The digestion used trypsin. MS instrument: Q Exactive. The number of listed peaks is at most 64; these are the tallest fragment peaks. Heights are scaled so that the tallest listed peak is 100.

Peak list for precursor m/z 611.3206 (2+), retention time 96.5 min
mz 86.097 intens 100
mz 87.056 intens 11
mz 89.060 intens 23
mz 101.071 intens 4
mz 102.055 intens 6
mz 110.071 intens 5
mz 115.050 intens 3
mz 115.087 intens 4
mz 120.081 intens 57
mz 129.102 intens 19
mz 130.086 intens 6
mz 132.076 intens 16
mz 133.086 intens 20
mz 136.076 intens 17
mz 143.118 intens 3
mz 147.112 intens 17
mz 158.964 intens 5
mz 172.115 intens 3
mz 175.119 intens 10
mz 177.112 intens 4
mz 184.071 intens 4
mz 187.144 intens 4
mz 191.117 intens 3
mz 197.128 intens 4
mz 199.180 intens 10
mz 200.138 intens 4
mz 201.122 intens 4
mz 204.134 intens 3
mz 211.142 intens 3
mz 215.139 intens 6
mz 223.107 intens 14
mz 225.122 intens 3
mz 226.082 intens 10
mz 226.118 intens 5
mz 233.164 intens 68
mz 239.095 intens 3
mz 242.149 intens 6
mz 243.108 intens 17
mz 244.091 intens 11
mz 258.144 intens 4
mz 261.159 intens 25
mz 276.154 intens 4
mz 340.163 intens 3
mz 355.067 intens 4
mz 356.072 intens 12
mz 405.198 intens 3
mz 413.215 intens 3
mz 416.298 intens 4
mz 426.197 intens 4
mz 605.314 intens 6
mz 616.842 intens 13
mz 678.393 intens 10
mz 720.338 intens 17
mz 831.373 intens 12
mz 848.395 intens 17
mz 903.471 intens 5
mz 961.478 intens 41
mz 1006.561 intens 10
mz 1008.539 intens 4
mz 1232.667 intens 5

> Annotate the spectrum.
{"86.097": "imm. L/I", "101.071": "imm. Q", "102.055": "imm. E", "120.081": "imm. F", "129.102": "y1-H2O", "130.086": "y1-NH3", "147.112": "y1", "201.122": "internal-SI", "233.164": "a2", "242.149": "internal-IQ", "244.091": "internal-QD", "258.144": "y2-H2O", "261.159": "b2", "276.154": "y2", "405.198": "y3", "605.314": "y5", "720.338": "y6", "831.373": "y7-NH3", "848.395": "y7", "961.478": "y8"}

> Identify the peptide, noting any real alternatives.
FIIQDSIEEK (firm)

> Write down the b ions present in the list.
b2.